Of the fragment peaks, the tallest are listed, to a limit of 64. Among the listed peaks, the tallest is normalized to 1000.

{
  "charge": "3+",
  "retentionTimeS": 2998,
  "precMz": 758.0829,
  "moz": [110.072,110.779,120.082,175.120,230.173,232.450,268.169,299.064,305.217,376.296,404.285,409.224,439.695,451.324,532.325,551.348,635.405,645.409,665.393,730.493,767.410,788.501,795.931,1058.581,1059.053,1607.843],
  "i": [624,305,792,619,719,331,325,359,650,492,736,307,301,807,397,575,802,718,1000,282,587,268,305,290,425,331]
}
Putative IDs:
1. [+304.2071]-VFNPYTEFK[+304.2071]EFSR | 0.90
Chemical formula: C95[13C]14H160N20[15N]4O28; Precursor error: +3.7 ppm; Bond coverage: 5 of 12; Protein: EF-hand domain-containing protein D2 (Efhd2, Q9D8Y0); Organism: Mus musculus; Measured neutral mass: 2271.227 Da; Order taken from the database: P4-E10, F11-S12
Peak annotations: y1+ (175.120); y3+ (409.224); y10+ (1607.843); b1+ (404.285); b2+ (551.348); b3+ (665.393); imm. F (120.082); whole tag (305.217)

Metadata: The sample is from Mus musculus. Sample conditions: material: medial prefrontal cortex. The digest was prepared with trypsin. The instrument in this experiment was Orbitrap Fusion Lumos.